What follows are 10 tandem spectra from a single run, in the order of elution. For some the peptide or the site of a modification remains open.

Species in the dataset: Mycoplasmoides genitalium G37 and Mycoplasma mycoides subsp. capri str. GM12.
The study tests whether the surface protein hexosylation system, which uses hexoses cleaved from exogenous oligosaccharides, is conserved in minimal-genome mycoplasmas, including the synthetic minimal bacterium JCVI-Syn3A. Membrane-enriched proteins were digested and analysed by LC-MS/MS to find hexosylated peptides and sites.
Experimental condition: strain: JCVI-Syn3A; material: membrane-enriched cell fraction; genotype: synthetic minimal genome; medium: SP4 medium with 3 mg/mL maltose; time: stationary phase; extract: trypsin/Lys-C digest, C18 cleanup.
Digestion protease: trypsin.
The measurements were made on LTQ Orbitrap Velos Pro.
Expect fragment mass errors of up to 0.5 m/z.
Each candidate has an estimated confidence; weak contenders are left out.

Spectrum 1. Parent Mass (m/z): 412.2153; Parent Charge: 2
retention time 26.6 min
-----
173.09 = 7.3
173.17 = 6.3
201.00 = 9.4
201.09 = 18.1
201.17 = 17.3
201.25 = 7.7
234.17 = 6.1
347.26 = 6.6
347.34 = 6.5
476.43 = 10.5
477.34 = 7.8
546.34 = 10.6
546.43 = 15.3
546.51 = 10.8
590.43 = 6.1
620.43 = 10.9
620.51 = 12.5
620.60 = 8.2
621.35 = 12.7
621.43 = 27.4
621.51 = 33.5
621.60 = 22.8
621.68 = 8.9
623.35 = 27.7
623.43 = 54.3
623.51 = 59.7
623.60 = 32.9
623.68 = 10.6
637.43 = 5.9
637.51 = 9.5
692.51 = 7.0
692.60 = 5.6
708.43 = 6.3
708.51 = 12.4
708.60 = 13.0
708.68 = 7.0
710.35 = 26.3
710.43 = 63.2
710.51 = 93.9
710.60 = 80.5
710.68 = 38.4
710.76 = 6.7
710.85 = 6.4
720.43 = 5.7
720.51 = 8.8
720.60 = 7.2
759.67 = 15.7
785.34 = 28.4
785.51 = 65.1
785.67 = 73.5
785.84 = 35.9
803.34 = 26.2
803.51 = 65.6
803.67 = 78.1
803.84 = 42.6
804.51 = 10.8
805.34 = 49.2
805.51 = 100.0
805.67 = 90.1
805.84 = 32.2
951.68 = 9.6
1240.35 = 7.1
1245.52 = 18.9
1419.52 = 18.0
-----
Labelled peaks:
y2+	234.17
y3+	347.26
y4+	476.43
y5+	623.51
y6+	710.51
b2+	201.09
b5+	590.43
y6-H2O+	692.51
a2+	173.17
Best match: ISM(ox)EISK
Assignment confidence: favoured
Other candidates: -

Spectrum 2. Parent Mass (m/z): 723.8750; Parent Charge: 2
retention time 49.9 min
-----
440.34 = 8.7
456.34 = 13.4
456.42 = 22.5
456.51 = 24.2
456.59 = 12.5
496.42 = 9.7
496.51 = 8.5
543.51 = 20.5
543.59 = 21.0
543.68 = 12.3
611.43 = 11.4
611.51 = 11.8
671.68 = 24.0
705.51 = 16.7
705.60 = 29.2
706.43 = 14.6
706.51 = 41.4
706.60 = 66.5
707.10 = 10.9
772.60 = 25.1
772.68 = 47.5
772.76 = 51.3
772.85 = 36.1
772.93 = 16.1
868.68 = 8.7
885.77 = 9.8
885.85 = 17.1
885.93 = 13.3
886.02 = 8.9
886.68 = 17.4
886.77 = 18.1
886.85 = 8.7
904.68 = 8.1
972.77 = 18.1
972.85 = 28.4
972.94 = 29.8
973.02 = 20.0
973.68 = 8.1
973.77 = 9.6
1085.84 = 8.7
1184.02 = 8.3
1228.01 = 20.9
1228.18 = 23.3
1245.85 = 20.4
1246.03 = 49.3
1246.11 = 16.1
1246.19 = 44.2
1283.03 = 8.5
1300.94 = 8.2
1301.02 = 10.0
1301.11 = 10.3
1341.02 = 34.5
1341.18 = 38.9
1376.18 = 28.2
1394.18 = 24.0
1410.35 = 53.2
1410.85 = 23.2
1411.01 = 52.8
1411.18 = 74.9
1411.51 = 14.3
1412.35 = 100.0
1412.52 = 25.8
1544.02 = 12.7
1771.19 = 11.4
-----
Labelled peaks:
y4+	456.51
y5+	543.59
y6+	671.68
y7+	772.76
y8+	885.85
y9+	972.94
y12+	1246.03
b9+	904.68
b13+	1301.02
y8-NH3+	868.68
b9-H2O+	886.77
b13-H2O+	1283.03
Best match: SNN(deam)GTSLTQSPIVK
Assignment confidence: favoured
Other candidates: SN(deam)NGTSLTQSPIVK (outside chance)
The site of the modification is ambiguous.

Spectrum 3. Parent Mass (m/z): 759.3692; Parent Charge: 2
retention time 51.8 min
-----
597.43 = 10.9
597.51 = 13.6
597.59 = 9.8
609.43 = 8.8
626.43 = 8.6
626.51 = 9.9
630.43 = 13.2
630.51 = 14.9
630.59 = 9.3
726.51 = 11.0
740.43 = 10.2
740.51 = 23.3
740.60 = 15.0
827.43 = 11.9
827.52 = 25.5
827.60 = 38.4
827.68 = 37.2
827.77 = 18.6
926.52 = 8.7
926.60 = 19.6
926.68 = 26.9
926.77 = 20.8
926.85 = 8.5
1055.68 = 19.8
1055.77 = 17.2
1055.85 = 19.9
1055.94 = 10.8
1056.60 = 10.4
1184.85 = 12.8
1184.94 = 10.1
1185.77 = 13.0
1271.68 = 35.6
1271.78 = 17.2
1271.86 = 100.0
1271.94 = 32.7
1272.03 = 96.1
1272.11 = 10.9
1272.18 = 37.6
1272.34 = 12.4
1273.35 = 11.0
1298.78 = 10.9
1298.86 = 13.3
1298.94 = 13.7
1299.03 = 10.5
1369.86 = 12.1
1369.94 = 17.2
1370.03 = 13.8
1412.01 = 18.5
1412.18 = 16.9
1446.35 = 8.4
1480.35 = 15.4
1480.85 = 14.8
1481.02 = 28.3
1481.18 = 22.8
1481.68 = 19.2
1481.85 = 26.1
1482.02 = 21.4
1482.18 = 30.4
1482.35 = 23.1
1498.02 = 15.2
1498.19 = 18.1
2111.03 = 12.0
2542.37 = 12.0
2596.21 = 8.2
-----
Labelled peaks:
y5+	597.51
y6+	726.51
y7+	827.60
y8+	926.68
y9+	1055.85
y10+	1184.85
y11+	1271.86
b10+	1185.77
b11+	1298.94
b12+	1369.94
Best match: MISEEVTEHEIAK picked at isotope +2
Assignment confidence: probable
Other candidates: -
Molecular formula: C64H106N16O24S
Order taken from the database: M1-I2, H9-E10

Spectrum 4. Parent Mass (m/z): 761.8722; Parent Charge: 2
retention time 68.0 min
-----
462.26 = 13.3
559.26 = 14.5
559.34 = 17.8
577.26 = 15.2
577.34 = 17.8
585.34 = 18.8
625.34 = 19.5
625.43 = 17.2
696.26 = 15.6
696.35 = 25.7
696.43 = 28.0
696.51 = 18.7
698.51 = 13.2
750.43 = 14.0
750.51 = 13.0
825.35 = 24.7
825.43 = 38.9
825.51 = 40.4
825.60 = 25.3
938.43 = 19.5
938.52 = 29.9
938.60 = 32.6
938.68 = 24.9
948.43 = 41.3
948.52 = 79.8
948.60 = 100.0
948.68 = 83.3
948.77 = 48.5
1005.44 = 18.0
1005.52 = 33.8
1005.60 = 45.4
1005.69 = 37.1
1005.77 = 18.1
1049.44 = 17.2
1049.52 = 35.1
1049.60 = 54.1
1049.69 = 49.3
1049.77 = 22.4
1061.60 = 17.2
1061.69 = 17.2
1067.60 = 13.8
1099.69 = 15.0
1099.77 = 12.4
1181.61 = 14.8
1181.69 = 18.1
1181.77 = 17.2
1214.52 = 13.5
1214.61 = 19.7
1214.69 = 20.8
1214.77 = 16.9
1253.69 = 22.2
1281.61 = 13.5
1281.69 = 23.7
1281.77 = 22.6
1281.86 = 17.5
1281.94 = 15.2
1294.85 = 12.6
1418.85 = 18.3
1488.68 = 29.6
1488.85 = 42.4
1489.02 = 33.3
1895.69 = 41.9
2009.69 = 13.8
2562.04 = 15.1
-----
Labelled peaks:
y4+	462.26
y5+	625.34
y6+	696.43
y7+	825.51
y8+	938.60
y9+	1067.60
y10+	1181.69
y11+	1294.85
b5+	585.34
b6+	698.51
b9+	1061.60
y9-H2O+	1049.44
Best match: LDINEIEAYNSNK
Assignment confidence: probable
Other candidates: -
Molecular formula: C65H103N17O25
Peptide ends: one end was not made by the enzyme
Order taken from the database: L1-D2, N10-K13

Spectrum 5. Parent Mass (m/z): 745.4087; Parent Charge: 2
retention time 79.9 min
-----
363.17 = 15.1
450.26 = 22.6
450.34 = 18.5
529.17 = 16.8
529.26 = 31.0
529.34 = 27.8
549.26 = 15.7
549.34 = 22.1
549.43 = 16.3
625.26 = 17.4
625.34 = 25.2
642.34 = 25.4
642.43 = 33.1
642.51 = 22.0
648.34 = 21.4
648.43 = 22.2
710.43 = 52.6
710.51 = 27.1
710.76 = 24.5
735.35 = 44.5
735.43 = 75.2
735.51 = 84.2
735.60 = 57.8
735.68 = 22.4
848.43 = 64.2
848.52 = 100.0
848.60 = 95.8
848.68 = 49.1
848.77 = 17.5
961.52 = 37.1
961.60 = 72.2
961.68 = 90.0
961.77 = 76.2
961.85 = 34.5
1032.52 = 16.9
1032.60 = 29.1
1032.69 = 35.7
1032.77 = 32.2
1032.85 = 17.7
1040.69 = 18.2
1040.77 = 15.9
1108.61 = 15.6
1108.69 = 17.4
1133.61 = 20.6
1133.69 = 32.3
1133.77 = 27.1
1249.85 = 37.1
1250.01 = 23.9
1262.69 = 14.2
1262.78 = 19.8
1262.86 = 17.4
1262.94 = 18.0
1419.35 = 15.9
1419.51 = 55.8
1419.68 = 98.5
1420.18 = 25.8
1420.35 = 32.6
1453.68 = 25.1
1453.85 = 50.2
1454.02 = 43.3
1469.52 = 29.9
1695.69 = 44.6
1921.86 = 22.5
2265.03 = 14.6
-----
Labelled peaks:
y3+	363.17
y4+	450.26
y5+	549.34
y6+	648.43
y7+	735.51
y8+	848.52
y9+	961.68
y10+	1032.69
y11+	1133.69
y12+	1262.78
b5+	529.26
b6+	642.43
b10+	1040.69
b6-NH3+	625.34
Best match: INETAIISVVSSEK
Assignment confidence: probable
Other candidates: -
Molecular formula: C64H112N16O24
Peptide ends: one end was not made by the enzyme
Order taken from the database: I1-N2, S12-K14

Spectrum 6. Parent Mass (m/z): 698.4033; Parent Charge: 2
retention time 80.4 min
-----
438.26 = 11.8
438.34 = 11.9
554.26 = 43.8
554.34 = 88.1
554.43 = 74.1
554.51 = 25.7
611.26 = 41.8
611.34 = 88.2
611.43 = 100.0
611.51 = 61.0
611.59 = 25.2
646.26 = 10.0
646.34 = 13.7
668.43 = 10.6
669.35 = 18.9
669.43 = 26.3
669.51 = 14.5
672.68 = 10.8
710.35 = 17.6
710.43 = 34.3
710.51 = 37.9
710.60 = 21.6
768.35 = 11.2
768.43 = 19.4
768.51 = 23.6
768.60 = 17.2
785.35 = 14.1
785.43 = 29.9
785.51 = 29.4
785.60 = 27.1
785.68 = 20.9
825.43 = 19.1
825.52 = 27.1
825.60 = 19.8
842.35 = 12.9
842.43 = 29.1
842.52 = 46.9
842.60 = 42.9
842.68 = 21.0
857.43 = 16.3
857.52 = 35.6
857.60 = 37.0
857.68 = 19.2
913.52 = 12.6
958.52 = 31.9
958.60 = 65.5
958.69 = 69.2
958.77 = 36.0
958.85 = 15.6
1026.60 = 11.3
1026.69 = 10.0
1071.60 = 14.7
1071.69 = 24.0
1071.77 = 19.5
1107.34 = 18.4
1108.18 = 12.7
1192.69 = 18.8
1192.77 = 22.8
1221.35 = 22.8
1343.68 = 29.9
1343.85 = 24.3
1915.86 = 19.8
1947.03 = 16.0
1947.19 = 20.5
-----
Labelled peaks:
y6+	554.34
y7+	611.43
y8+	710.51
y9+	857.60
y10+	958.69
y11+	1071.69
b4+	438.34
b7+	785.43
b8+	842.52
b12+	1192.77
b6-H2O+	668.43
Best match: (cam)-GPIITFVGPPGVGK
Assignment confidence: uncertain
Other candidates: -

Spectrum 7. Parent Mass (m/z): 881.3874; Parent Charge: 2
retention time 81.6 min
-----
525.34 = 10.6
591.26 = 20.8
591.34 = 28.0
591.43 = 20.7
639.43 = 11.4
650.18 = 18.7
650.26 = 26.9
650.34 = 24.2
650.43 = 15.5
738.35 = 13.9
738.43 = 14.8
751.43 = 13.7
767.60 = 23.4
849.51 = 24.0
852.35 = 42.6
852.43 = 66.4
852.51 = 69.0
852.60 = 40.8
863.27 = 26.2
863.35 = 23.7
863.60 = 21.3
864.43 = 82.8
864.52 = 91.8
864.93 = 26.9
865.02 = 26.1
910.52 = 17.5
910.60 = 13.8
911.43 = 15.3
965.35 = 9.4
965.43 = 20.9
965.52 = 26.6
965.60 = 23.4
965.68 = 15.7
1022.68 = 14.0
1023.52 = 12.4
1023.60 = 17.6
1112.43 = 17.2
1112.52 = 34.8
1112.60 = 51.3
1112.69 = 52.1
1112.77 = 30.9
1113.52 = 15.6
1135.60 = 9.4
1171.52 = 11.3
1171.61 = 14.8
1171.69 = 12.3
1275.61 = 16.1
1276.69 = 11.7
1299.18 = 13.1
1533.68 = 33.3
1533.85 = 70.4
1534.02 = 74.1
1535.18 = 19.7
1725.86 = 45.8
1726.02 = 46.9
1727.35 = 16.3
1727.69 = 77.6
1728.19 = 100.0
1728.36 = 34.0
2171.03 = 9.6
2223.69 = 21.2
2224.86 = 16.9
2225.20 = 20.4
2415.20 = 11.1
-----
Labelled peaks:
y5+	591.34
y6+	738.43
y7+	852.51
y8+	965.52
y9+	1112.69
y10+	1275.61
b5+	650.26
b7+	910.52
b9+	1171.61
y10+ 13C	1276.69
Best match: DEQNYFINFSEEAR
Assignment confidence: probable
Other candidates: -
Molecular formula: C77H108N20O28
Peptide ends: one end was not made by the enzyme
Order taken from the database: D1-N4, S10-R14

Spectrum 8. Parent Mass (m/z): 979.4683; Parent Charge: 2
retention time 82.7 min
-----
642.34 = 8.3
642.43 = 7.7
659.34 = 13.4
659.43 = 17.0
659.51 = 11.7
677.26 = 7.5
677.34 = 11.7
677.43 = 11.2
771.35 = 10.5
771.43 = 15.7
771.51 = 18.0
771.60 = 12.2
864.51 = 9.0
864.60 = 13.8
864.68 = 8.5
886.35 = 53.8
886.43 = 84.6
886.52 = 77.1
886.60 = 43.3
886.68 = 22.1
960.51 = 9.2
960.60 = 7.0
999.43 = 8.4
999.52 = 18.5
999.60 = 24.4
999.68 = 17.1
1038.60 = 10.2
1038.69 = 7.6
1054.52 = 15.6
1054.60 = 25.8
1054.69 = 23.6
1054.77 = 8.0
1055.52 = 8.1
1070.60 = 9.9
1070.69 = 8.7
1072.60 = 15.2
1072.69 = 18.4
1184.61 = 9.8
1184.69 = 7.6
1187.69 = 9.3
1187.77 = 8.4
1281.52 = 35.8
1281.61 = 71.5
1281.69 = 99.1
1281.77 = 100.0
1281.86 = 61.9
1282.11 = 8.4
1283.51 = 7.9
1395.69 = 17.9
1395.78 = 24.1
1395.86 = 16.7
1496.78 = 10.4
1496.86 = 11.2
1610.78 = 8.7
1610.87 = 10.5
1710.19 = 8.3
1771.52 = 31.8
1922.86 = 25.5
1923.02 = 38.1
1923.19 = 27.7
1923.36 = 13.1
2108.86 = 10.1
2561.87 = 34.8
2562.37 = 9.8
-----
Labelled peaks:
y7+	771.51
y8+	886.43
y9+	999.60
y10+	1070.60
y11+	1184.61
y12+	1281.77
y13+	1395.78
y14+	1496.86
y15+	1610.87
b6+	677.34
b10+	1072.69
b11+	1187.69
b6-H2O+	659.43
b10-H2O+	1054.60
Best match: FTVNTNPNAIN(deam)GFSDAFK
Assignment confidence: secure
Other candidates: -
Molecular formula: C88H128N22O29
Order taken from the database: F1-V3, G12-K18

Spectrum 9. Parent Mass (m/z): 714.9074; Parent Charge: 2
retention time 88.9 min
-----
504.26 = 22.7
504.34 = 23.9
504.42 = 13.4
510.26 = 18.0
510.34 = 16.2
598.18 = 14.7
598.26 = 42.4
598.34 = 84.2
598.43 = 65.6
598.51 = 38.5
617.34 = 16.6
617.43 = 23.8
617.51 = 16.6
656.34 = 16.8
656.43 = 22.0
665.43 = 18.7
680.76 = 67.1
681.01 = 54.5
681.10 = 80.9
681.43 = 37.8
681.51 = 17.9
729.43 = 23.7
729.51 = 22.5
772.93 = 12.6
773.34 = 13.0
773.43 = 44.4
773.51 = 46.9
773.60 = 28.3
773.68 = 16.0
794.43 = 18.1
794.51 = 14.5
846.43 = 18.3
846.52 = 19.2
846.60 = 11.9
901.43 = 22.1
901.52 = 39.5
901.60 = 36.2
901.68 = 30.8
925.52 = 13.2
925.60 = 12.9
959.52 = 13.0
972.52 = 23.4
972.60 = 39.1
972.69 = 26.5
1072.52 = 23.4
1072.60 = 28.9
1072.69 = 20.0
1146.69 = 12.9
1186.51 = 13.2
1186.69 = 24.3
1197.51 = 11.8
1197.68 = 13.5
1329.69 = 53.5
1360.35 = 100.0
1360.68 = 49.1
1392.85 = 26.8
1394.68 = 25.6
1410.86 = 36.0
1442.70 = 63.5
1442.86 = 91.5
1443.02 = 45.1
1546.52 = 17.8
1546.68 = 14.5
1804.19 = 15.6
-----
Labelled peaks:
y4+	504.34
y5+	617.43
y7+	773.51
y8+	901.52
y9+	972.60
y11+	1186.69
b6+	656.43
b9+	925.52
b5-H2O+	510.26
b8-H2O+	794.43
Best match: ELTLAQGVLTLDR
Assignment confidence: probable
Other candidates: -
Molecular formula: C62H109N17O21
Peptide ends: one end was not made by the enzyme
Order taken from the database: E1-L2, T3-L4, G7-V8, T10-R13

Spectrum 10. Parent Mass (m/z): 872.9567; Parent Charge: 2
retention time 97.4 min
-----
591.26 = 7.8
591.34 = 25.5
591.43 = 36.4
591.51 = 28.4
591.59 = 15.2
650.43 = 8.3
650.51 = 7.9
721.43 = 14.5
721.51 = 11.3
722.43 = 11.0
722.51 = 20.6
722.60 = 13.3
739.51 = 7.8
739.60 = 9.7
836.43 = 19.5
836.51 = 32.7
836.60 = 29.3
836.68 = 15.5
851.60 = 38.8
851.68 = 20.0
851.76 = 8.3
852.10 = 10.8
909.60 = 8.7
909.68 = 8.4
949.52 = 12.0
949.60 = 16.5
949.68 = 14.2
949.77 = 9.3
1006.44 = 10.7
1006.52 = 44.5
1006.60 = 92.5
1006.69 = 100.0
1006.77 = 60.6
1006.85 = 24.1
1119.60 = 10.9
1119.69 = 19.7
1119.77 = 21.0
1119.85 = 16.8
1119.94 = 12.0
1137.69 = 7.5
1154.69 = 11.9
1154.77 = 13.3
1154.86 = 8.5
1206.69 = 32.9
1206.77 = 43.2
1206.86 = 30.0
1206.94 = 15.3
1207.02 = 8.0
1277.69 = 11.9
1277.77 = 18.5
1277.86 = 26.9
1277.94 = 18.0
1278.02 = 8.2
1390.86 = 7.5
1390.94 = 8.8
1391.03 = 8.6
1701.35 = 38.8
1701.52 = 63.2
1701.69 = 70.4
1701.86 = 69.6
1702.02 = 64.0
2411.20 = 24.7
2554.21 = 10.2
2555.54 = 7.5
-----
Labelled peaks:
y5+	591.43
y6+	722.51
y7+	836.51
y8+	949.60
y9+	1006.69
y10+	1119.77
y11+	1206.77
y12+	1277.86
y13+	1390.94
b8+	739.60
b10+	909.60
b12+	1154.77
b8-H2O+	721.43
b12-NH3+	1137.69
Best match: PGAELASLGINMPAFTR
Assignment confidence: probable
Other candidates: -
Molecular formula: C77H125N21O23S
Order taken from the database: P1-E4, P13-R17